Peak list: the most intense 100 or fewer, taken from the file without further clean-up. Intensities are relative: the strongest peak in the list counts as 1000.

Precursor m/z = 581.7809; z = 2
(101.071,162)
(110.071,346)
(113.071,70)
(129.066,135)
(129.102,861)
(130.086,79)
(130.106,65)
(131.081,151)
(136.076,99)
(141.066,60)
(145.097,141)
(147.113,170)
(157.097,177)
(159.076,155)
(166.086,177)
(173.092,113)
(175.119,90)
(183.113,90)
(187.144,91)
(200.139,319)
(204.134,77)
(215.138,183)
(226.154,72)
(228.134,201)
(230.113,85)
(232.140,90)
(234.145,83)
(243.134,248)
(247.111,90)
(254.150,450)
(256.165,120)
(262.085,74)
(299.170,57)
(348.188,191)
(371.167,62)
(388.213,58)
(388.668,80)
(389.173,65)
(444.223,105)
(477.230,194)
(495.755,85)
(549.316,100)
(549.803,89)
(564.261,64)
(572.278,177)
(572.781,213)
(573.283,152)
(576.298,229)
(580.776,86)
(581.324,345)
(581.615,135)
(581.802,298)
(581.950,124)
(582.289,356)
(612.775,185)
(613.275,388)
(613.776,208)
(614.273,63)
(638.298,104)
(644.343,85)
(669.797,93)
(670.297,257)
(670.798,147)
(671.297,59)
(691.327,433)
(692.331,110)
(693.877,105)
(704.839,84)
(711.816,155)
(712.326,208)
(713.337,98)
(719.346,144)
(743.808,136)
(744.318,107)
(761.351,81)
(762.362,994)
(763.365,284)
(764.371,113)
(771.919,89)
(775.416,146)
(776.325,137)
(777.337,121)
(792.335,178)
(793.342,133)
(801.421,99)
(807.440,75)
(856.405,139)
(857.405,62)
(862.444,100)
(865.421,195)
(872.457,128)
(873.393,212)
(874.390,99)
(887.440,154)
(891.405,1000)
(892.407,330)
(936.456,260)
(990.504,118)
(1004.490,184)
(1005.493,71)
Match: GTIEADVENSK
Posterior probability: 99%
PTMs: none; Molecular formula: C47H79N13O21; Theoretical neutral mass: 1161.5513 Da; Precursor mass error: -3.5 ppm; Share of listed intensity explained: 40%; Backbone bonds with an ion: 9 of 10; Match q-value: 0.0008; Neutral mass: 1161.547 Da; Stretches of unproven order: G1-T2
Matched peaks:
mz,ion
891.405,y8
762.362,y7
129.102,y1-18
254.150,b3-18
691.327,y6
892.407,y8+i
763.365,y7+i
576.298,y5
572.781,prec-18(2+)
873.393,y8-18
477.230,y4
348.188,y3
1004.490,y9
147.113,y1
159.076,b2
573.283,prec-18(2+)+i
131.081,a2
764.371,y7+2i
692.331,y6+i
874.390,y8-18+i
234.145,y2
130.086,y1-17
1005.493,y9+i
130.106,y1-18+i
141.066,b2-18

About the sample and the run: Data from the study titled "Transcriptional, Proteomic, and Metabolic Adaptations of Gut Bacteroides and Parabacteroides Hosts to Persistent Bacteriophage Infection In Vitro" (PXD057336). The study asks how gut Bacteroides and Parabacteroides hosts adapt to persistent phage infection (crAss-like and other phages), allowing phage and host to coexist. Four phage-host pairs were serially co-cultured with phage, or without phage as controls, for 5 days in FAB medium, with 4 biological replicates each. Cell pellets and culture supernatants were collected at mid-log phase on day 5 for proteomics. Proteins were digested with trypsin. Note that the data were acquired on Orbitrap Exploris 480 with HCD fragmentation.